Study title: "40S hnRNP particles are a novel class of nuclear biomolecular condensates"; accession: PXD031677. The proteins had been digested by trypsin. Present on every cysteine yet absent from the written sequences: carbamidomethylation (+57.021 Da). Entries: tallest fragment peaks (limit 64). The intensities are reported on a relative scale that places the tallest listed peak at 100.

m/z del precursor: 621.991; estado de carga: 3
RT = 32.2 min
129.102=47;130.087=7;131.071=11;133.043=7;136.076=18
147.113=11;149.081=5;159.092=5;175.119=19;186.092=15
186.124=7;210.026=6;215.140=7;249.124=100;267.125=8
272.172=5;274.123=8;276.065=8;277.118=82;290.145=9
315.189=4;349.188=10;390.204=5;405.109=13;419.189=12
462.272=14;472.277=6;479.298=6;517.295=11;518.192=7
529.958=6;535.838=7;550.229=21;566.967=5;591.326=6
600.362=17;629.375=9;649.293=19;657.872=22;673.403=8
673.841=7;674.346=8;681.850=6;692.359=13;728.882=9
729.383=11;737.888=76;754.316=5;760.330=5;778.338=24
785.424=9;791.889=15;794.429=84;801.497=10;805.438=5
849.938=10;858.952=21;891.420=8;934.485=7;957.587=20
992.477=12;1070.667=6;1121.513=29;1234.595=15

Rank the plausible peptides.
FEICDELGVKRPSSVK
Match confidence: confident, 99%

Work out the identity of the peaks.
[(147.11, "y1"), (517.30, "y5"), (673.40, "y6"), (801.50, "y7"), (957.59, "y9"), (479.30, "y9 2+"), (1070.67, "y10"), (535.84, "y10 2+"), (600.36, "y11 2+"), (657.87, "y12 2+"), (737.89, "y13 2+"), (794.43, "y14 2+"), (529.96, "y14 3+"), (858.95, "y15 2+"), (277.12, "b2"), (390.20, "b3"), (550.23, "b4"), (674.35, "b11 2+"), (129.10, "y1-H2O"), (130.09, "y1-NH3"), (728.88, "y13-H2O 2+"), (729.38, "y13-NH3 2+"), (785.42, "y14-H2O 2+"), (849.94, "y15-H2O 2+"), (249.12, "a2"), (274.12, "int(IC)"), (276.07, "int(CD)"), (405.11, "int(CDE)"), (518.19, "int(EICD)"), (133.04, "C(cam) immonium")]